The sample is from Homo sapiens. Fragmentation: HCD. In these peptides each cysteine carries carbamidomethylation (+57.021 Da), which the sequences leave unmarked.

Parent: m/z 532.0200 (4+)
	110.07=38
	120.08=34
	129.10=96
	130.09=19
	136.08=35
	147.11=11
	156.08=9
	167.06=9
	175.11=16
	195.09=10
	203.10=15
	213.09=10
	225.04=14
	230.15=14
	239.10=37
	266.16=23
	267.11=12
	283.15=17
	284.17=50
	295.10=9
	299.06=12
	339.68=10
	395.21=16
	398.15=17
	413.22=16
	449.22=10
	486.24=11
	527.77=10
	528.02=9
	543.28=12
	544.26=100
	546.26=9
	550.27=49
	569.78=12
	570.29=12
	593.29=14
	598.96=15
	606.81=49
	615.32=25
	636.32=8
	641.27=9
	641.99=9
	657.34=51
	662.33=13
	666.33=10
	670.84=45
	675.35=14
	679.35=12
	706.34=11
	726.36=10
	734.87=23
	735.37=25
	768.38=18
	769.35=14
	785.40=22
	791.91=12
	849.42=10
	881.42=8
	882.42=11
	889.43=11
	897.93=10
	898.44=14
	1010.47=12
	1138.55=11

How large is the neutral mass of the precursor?
2124.051 Da, i.e. (m/z − 1.00728) × 4.

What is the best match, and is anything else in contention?
TTKPDYAGHQLQQIMEHK
Reliability: secure

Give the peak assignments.
110.07 Imm-H | 129.10 y1-H2O | 130.09 y1-NH3 | 136.08 Imm-Y | 147.11 y1 | 175.11 a2 | 195.09 internal GH | 203.10 b2 | 213.09 internal PD | 230.15 internal TK | 266.16 y2-H2O | 267.11 internal EH | 284.17 y2 | 395.21 y3-H2O | 398.15 internal MEH | 413.22 y3 | 486.24 b9 2+ | 527.77 prec-NH3 4+ | 528.02 prec-NH3 4+ iso1 | 543.28 b5 | 544.26 y4 | 550.27 b10 2+ | 598.96 y15 3+ | 606.81 b11 2+ | 657.34 y5 | 662.33 b12-NH3 2+ | 666.33 y11-NH3 2+ | 670.84 b12 2+ | 675.35 y17 3+ | 706.34 b6 | 726.36 b13-NH3 2+ | 734.87 b13 2+ | 735.37 b13 2+ iso1 | 768.38 y6-NH3 | 785.40 y6 | 849.42 y14 2+ | 889.43 y15-NH3 2+ | 897.93 y15 2+ | 898.44 y15 2+ iso1